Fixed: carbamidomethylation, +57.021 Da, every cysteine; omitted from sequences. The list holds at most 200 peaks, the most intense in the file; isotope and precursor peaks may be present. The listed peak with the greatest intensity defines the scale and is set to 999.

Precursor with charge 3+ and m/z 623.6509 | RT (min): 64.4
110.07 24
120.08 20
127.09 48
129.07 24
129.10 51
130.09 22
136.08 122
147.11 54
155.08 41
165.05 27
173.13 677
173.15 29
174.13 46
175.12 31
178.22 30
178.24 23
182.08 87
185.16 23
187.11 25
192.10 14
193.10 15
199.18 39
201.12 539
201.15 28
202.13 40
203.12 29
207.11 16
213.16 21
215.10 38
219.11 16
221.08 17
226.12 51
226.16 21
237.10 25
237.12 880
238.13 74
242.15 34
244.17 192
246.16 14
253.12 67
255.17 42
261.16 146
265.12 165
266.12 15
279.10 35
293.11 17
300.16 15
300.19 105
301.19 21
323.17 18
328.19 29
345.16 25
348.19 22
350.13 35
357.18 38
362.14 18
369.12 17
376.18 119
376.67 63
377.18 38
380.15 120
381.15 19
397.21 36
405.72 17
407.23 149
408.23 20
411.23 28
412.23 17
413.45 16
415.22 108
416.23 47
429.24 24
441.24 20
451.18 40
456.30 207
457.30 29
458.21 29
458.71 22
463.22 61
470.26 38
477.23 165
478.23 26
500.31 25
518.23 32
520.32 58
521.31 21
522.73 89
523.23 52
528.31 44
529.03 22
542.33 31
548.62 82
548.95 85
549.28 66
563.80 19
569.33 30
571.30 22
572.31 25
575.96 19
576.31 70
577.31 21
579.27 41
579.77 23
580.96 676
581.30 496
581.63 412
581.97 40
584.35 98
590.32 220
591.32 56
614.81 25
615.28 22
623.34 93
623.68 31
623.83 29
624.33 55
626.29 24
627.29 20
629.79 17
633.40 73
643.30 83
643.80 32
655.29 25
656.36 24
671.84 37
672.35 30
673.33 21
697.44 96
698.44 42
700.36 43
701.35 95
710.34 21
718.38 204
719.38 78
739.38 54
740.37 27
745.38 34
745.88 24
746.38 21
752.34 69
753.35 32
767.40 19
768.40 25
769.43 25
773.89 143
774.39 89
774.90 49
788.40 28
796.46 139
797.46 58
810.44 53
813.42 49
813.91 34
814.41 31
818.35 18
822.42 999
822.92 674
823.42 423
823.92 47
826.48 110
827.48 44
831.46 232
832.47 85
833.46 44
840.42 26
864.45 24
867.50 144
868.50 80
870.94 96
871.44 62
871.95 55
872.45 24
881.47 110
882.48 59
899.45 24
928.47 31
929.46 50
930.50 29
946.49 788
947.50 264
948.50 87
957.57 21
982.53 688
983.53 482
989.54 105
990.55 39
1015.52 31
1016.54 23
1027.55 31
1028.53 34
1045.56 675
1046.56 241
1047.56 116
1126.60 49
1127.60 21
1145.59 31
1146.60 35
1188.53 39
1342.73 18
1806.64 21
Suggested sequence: AGPPGFSEHYELQPLAR
Confidence in the match: confident, 99%
Mods: none; Elemental formula: C85H125N23O25; Theoretical neutral mass: 1867.9217 Da; Error: +4.9 ppm; Bond coverage: 14 of 16; Protein's organism: Mus musculus; Precursor neutral mass: 1867.931 Da; Order not shown by the fragments: S7-E8, P14-L15
Annotation:
immonium H 110.07
immonium F 120.08
b_2 129.07
immonium Y 136.08
y_1 175.12
b_3 226.12
y_2 246.16
b_4 323.17
y_4 456.30
y_4 iso1 457.30
y_14³⁺ 548.62
y_14³⁺ iso1 548.95
y_9²⁺ 563.80
y_15³⁺ 580.96
y_15³⁺ iso1 581.30
y_15³⁺ iso2 581.63
y_15³⁺ iso3 581.97
y_5 584.35
b_12²⁺ 643.30
b_12²⁺ iso1 643.80
y_11²⁺ 671.84
y_11²⁺ iso1 672.35
y_6 697.44
y_6 iso1 698.44
y_12²⁺ 745.38
y_12²⁺ iso1 745.88
y_12²⁺ iso2 746.38
y_13²⁺ 773.89
y_13²⁺ iso1 774.39
y_13²⁺ iso2 774.90
y_14-H2O²⁺ 813.42
y_14-H2O²⁺ iso1 813.91
y_14-H2O²⁺ iso2 814.41
y_14²⁺ 822.42
y_14²⁺ iso1 822.92
y_14²⁺ iso2 823.42
y_14²⁺ iso3 823.92
y_7 826.48
y_7 iso1 827.48
y_15²⁺ 870.94
y_15²⁺ iso1 871.44
y_15²⁺ iso2 871.95
y_15²⁺ iso3 872.45
y_16²⁺ 899.45
y_8 989.54
y_8 iso1 990.55
y_9 1126.60
y_9 iso1 1127.60

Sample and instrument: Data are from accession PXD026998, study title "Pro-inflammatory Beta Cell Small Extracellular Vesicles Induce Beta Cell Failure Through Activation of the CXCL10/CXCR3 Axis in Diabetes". The sample was obtained from Mus musculus. Conditions of this sample: strain: MIN6; material: small extracellular vesicles from beta cells. Proteins were cut into peptides with trypsin. Data were collected with HCD fragmentation on Orbitrap Fusion Lumos.